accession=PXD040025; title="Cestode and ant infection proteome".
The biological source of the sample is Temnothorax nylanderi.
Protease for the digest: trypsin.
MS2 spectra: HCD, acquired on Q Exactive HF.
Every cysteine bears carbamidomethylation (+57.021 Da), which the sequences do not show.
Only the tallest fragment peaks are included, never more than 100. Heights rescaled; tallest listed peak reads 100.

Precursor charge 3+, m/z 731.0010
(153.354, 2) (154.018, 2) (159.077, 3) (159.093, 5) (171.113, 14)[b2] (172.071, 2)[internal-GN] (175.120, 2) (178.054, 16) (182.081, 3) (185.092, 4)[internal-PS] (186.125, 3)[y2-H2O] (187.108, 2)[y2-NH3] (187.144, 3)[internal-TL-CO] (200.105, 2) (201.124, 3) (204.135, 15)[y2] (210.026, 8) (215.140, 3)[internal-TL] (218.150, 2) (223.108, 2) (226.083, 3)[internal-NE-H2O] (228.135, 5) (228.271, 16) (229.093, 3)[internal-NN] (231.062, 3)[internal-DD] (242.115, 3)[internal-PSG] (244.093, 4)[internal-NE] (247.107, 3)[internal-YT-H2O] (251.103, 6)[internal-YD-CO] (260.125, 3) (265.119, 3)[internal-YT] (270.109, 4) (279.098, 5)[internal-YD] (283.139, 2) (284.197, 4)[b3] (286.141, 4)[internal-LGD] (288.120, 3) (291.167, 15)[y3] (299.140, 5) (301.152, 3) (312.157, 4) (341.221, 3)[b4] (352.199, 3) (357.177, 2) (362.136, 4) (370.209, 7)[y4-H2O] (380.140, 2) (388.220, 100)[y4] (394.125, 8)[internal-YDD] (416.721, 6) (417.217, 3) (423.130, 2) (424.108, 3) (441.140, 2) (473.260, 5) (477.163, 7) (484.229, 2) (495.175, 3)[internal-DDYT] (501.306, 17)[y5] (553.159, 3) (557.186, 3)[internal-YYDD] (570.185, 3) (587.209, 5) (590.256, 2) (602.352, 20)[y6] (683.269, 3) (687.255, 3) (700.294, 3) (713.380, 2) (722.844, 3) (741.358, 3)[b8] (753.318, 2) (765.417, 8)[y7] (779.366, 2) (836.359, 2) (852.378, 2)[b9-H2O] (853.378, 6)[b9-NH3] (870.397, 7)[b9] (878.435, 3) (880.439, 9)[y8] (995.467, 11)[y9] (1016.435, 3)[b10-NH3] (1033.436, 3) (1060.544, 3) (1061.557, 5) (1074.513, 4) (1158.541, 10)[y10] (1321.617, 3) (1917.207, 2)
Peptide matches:
#1 GLLGDGNNEYYDDYTLPSGK (0.99)
PTMs: none; Elemental formula: C96H139N23O36; Theoretical neutral mass: 2189.9753 Da; Backbone bonds with an ion: 14 of 19; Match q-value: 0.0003; Precursor neutral mass: 2189.981 Da